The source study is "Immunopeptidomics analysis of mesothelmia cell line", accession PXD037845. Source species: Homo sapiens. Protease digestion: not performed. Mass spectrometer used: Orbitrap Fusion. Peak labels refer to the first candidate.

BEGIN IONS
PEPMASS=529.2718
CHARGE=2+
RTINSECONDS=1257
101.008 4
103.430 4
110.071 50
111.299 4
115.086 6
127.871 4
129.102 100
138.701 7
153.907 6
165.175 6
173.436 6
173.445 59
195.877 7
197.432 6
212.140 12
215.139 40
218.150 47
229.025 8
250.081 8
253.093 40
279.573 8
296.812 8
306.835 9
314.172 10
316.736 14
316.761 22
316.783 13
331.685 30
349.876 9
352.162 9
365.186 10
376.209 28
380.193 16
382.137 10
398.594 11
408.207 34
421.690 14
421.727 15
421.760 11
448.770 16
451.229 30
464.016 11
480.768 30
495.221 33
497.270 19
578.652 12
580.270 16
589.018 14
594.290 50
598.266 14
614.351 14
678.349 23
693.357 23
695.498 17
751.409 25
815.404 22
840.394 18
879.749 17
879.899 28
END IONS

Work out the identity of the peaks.
| m/z | ion |
|---|---|
| 110.071 | imm. H |
| 594.290 | b5 |
| 218.150 | y2 |
| 215.139 | a2 |
| 408.207 | y7++ |
| 495.221 | b4 |
| 451.229 | internal HDVV |
| 376.209 | y7-CH4SO++ |
| 751.409 | y7-CH4SO |
| 678.349 | y6 |
| 693.357 | b6 |
| 815.404 | y7 |
| 497.270 | precursor-CH4SO++ |
| 840.394 | b7 |
| 380.193 | b3 |
| 614.351 | y6-CH4SO |
| 382.137 | internal EHD |
| 314.172 | internal DVV |
| 365.186 | y3 |
| 352.162 | internal HDV |

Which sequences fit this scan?
- IEHDVVM(+15.99)KA: secure, 99%